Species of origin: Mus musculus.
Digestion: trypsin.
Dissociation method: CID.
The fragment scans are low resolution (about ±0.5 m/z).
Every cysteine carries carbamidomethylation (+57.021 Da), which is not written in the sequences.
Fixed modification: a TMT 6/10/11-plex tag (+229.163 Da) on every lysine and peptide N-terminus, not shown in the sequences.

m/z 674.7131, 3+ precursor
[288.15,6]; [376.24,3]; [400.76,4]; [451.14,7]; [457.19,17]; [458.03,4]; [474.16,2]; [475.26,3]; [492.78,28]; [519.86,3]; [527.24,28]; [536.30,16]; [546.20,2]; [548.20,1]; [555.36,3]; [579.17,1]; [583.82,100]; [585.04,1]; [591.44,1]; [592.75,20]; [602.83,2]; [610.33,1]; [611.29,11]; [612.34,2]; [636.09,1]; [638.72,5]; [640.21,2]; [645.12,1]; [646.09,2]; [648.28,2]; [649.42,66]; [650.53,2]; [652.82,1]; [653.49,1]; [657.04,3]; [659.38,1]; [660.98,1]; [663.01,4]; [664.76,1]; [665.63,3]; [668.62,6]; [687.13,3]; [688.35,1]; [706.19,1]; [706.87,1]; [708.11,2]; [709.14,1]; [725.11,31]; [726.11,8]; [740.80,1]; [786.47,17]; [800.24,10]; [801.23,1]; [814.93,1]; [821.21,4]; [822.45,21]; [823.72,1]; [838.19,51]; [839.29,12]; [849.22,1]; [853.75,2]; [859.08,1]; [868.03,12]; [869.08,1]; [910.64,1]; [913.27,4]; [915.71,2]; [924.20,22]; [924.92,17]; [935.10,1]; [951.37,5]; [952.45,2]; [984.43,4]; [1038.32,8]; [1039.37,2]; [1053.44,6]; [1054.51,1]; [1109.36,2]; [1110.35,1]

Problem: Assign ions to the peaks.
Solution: 288.15: y2 | 451.14: y3 | 611.29: y4 | 725.11: y5 | 838.19: y6 | 951.37: y7 | 1038.32: y8 | 519.86: y8^2 | 1109.36: y9 | 555.36: y9^2 | 687.13: b5 | 800.24: b6 | 913.27: b7 | 457.19: b7^2 | 984.43: b8 | 492.78: b8^2 | 536.30: b9^2 | 592.75: b10^2 | 649.42: b11^2 | 786.47: b13^2 | 868.03: b14^2 | 924.20: b15^2 | 821.21: y6-NH3 | 602.83: y10-H2O^2 | 1053.44: b9-H2O | 527.24: b9-H2O^2 | 583.82: b10-H2O^2 | 612.34: y4 M+1 | 726.11: y5 M+1 | 801.23: b6 M+1 | 839.29: y6 M+1 | 952.45: y7 M+1 | 1039.37: y8 M+1 | 1054.51: b9-H2O M+1 | 1110.35: y9 M+1

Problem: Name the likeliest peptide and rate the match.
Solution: EVTGALIASLINCYIR
Confidence: confident, 99%